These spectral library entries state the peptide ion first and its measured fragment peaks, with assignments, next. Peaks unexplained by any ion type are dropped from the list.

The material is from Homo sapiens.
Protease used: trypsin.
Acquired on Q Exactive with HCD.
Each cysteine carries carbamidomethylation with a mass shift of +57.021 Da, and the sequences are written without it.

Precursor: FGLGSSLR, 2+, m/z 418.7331
143.118 8 int GL-CO
157.108 2 y1-H2O
158.093 8 y1-NH3
171.113 5 int GL
173.129 6 int SL-CO
175.119 38 y1
177.102 19 a2
201.124 5 int SL
205.097 30 b2
271.177 5 y2-NH3
288.203 5 y2
307.686 1 y6-H2O++
336.196 4 y7-H2O++
358.209 3 y3-NH3
375.240 7 y3
462.269 15 y4
501.278 8 y5-H2O
502.264 6 y5-NH3
519.289 100 y5
632.373 40 y6
671.378 3 y7-H2O
672.374 4 y7-NH3
689.394 82 y7
Confidence in the match: 99%

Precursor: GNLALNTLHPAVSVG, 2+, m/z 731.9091
141.102 5 int PA-CO
155.046 19 b2-NH3
157.134 6 int LA-CO
159.113 24 int VS-CO
169.098 10 int PA
172.072 100 b2
175.107 11 y2
185.129 13 int LA
187.108 22 int VS
200.139 4 int NL-CO
228.135 7 int NL
235.121 8 int HP
257.161 24 a3
268.130 7 b3-NH3
268.166 12 int PAV
285.156 93 b3
299.172 4 int NLA
328.199 8 a4
338.184 5 b4-H2O
339.167 23 b4-NH3
352.199 6 int TLH
355.199 8 int PAVS
356.194 30 b4
405.224 5 int HPAV
441.283 6 a5
452.252 6 b5-NH3
454.265 5 int PAVSV
466.242 18 int NTLH
469.276 5 b5
529.299 27 y6
648.348 10 y7-H2O
666.360 15 y7
779.435 6 y8
780.422 8 b8-NH3
880.494 7 y9
906.520 4 a9
916.499 6 b9-H2O
934.519 11 b9
977.513 5 y10-NH3
994.530 29 y10
1107.626 28 y11
1178.655 20 y12
1201.662 5 b12
1270.688 6 b13-H2O
1288.700 5 b13
Confidence in the match: 99%